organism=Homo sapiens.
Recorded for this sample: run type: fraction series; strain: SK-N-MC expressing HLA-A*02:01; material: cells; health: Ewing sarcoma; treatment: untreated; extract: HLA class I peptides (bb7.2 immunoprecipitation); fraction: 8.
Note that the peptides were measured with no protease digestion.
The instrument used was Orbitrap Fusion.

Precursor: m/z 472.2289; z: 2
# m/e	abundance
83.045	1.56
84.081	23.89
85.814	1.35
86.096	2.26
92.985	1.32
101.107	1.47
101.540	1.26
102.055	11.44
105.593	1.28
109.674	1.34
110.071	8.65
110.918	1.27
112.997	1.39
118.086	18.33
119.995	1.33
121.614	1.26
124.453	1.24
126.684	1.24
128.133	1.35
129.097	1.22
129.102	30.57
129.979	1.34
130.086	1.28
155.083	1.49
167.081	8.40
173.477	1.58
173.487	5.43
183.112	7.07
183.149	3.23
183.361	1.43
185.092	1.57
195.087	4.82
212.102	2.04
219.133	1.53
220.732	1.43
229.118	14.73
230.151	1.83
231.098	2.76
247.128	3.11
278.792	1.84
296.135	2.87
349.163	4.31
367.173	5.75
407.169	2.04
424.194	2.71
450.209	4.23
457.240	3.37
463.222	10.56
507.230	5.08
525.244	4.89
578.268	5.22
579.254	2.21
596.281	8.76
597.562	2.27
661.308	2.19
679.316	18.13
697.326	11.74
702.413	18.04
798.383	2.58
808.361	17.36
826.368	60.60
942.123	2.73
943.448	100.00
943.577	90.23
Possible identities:
1. TQHGTATEV, 0.99
Mass error: +2.7 ppm
Matched intensity: 56%
Bonds covered: 6 of 8
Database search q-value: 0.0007
From protein: Tyrosine-protein kinase BAZ1B (BAZ1B, Q9UIG0)
Position in protein: 969-977
Measured neutral mass: 942.443 Da
Annotation: E immonium at 102.055 | H immonium at 110.071 | y1 at 118.086 | b2-H2O at 212.102 | y2-H2O at 229.118 | y2 at 247.128 | int(HGT) at 296.135 | b7++ at 349.163 | b3 at 367.173 | b4-NH3 at 407.169 | b4 at 424.194 | p-H2O++ at 463.222 | b5-H2O at 507.230 | b5 at 525.244 | b6-H2O at 578.268 | b6-NH3 at 579.254 | b6 at 596.281 | b7-H2O at 679.316 | b7 at 697.326 | b8-H2O at 808.361 | b8 at 826.368 | p at 943.448